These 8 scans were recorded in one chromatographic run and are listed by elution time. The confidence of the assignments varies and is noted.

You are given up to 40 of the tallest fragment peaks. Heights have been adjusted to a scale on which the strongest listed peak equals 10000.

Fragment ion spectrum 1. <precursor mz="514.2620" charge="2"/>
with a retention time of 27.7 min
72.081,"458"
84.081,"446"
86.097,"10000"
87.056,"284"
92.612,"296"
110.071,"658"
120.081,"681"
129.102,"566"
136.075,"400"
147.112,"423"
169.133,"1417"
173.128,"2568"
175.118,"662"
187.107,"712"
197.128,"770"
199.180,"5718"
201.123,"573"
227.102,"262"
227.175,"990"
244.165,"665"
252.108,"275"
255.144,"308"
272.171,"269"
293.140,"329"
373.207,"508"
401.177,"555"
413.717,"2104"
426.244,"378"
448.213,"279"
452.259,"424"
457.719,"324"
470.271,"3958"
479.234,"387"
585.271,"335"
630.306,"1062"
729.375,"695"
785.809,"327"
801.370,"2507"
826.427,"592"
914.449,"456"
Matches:
1) IISEHGTDR 65%
2) another sequence or form 35%
Labelled peaks:
y1 +R: 175.12
y4 +GTD: 448.21
y5 +H: 585.27
y5 2+: 293.14
y7 2+ +SE: 401.18
y8 2+ +I: 457.72
b2 +II: 227.18
a2: 199.18
int(IS-CO): 173.13
int(IS): 201.12
imm(L/I): 86.10
imm(H): 110.07

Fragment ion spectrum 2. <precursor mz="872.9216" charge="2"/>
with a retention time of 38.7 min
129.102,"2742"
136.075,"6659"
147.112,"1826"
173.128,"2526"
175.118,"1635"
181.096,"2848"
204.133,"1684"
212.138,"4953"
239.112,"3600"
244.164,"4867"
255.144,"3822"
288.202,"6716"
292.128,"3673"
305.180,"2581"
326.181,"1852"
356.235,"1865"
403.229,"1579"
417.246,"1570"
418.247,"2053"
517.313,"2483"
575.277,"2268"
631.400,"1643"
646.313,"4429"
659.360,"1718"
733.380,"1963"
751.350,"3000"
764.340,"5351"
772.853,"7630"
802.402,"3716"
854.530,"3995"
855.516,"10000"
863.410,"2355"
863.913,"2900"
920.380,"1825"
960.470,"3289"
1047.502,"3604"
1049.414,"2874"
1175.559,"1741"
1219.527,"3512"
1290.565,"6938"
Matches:
1) HTQC(cam)EELLTQAQTGK via the M+1 peak 85%
2) another sequence or form 15%
Explained intensity: 14%
Labelled peaks:
y1 +K: 147.11
y2 +G: 204.13
y3 +T: 305.18
y7: 733.38
b2 +HT: 239.11
y1-H2O: 129.10
prec-H2O 2+: 863.41
prec-H2O 2+ 13C: 863.91

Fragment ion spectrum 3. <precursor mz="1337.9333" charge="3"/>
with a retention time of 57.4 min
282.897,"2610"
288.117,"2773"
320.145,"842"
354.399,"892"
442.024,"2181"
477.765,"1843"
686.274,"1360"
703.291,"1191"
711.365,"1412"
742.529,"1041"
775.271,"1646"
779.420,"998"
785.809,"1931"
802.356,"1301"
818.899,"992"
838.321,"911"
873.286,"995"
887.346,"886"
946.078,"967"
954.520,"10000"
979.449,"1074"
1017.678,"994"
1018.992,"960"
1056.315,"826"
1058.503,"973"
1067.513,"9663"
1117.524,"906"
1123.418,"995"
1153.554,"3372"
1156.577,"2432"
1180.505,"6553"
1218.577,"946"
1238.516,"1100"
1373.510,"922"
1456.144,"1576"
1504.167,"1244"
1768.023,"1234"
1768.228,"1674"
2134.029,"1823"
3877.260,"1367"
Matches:
1) SEAASQEVSNPSDSADSDVPPSPEQENVSDPPSEATKPK via the M+2 peak 35%
2) SEAASQEVSN(deam)PSDSADSDVPPSPEQENVSDPPSEATKPK via the M+1 peak 25%
3) another sequence or form 40%
Labelled peaks (best match):
y9: 954.52
y9 2+: 477.77
y11 +SD: 1156.58
y19 2+: 1018.99
y20 +P: 2134.03
y20 2+: 1067.51
y29 2+: 1504.17
b3 +SEA: 288.12
b7: 703.29
b8 +V: 802.36
y20-H2O 2+: 1058.50

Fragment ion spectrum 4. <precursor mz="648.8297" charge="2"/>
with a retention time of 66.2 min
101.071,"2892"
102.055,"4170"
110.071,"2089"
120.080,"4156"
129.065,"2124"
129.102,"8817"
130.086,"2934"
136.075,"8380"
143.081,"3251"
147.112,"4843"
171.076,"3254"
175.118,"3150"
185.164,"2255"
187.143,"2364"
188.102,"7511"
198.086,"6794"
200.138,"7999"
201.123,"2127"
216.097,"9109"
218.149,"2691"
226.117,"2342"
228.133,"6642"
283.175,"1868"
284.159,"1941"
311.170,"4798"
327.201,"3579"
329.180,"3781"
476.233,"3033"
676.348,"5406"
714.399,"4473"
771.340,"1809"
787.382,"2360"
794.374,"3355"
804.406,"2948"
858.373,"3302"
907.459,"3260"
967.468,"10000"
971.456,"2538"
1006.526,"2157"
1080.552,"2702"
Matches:
1) NTIYQSIEEAK via the M+1 peak 99%
Explained intensity: 63%
Labelled peaks:
y1 +K: 147.11
y2 +A: 218.15
y4 +EE: 476.23
y6 +SI: 676.35
y7 +Q: 804.41
y8 +Y: 967.47
y9 +I: 1080.55
b2 +NT: 216.10
b3 +I: 329.18
y1-H2O: 129.10
y1-NH3: 130.09
y2-H2O: 200.14
y2-NH3: 201.12
y7-NH3: 787.38
b2-H2O: 198.09
b3-H2O: 311.17
a2: 188.10
imm(Q): 101.07
imm(E): 102.06
imm(Y): 136.08

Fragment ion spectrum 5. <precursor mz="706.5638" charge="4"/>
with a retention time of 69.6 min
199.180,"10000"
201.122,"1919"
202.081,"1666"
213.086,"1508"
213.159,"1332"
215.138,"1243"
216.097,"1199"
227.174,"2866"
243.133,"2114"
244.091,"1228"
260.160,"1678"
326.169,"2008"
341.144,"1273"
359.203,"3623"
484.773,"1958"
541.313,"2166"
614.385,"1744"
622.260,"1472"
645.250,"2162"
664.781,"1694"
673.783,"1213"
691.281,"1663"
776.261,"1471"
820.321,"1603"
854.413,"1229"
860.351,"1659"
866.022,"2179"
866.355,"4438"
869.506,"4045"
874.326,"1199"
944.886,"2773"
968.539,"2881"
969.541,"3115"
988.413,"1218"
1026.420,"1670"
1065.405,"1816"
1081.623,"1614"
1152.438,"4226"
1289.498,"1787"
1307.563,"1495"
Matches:
1) LLSNSQQYHDTFVHSNMEC(cam)GDSPR via the M+1 peak 85%
2) another sequence or form 15%
Explained intensity: 52%
Labelled peaks:
y3 +SPR: 359.20
y6 +C(cam)GD: 691.28
y7 +E: 820.32
y9 +NM: 1065.41
y10 +S: 1152.44
y11 +H: 1289.50
y11 2+: 645.25
y16 2+: 944.89
y17 2+ +Y: 1026.42
y22 3+: 866.02
b2 +LL: 227.17
a2: 199.18
int(LS): 201.12
int(SN): 202.08
int(SQ): 216.10
y22 3+ 13C: 866.36

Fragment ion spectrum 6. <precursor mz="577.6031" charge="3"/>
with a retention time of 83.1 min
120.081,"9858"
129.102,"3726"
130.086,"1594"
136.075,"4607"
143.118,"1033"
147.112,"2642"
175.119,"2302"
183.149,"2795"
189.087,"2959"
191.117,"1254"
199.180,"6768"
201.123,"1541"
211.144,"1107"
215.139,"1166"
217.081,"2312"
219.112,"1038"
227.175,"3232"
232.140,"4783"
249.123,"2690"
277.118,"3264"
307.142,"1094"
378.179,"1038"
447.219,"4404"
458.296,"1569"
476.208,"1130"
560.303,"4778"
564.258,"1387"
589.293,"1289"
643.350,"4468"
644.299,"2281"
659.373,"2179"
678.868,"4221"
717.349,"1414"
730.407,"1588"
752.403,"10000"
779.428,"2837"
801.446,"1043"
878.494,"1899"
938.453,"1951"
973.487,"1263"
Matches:
1) SGSFGDYSEAAVIGNEK 90%
Explained intensity: 32%
Labelled peaks:
y1 +K: 147.11
y4 +GNE: 447.22
y5 +I: 560.30
y6 +V: 659.37
y7 +A: 730.41
y8 +A: 801.45
y1-H2O: 129.10
y1-NH3: 130.09
imm(F): 120.08
imm(Y): 136.08

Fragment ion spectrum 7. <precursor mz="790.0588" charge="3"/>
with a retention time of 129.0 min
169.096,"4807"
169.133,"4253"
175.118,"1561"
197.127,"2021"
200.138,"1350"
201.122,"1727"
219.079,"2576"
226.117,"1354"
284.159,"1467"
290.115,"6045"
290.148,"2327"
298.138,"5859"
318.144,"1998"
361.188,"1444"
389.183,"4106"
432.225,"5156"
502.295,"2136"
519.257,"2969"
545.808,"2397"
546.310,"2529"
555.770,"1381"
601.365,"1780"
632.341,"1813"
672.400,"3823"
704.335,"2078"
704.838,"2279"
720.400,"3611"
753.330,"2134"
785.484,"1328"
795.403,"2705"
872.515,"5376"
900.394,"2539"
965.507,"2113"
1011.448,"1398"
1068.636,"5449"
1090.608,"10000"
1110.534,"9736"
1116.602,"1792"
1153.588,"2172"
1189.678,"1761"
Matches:
1) YEDESASSLPGYPVSIAVGNAIK via the M+1 peak 90%
Explained intensity: 16%
Labelled peaks:
y5: 502.30
y6 +V: 601.37
y7 +A: 672.40
y8 +I: 785.48
y9 +S: 872.52
y11 +PV: 1068.64

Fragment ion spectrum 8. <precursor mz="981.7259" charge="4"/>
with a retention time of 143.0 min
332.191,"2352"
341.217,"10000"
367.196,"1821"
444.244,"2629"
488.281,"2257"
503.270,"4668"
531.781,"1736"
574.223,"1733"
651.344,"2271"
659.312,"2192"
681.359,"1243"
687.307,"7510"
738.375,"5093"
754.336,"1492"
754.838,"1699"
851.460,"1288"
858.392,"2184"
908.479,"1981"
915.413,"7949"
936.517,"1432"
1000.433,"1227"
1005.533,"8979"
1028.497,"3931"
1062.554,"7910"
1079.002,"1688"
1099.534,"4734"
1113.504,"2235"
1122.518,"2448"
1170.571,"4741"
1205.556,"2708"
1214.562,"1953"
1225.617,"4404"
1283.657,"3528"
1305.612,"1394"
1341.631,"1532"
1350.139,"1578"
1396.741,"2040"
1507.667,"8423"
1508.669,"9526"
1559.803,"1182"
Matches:
1) YN(deam)GTHIPESPLQFYVNHASSPSVTAYGPGLSYGVANK 85%
2) another sequence or form 15%
Explained intensity: 51%
Labelled peaks:
y3 +ANK: 332.19
y5 +GV: 488.28
y6 +Y: 651.34
y7 +S: 738.38
y8 +L: 851.46
y9 +G: 908.48
y10 +P: 1005.53
y10 2+: 503.27
y11 +G: 1062.55
y11 2+: 531.78
y12 +Y: 1225.62
b5: 574.22
b6 +I: 687.31
b9 +PES: 1000.43
b19 2+: 1079.00
b20 2+ +S: 1122.52
b22 2+ +PS: 1214.56
b25 2+ +VTA: 1350.14
b20-H2O 2+: 1113.50
b22-H2O 2+: 1205.56
b24-H2O 2+: 1305.61
b25-NH3 2+: 1341.63
a6: 659.31

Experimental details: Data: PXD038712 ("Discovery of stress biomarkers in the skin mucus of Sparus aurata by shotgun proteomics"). Source organism: Sparus aurata. The peptides come from proteins digested with trypsin. Instrument for these spectra: Q Exactive.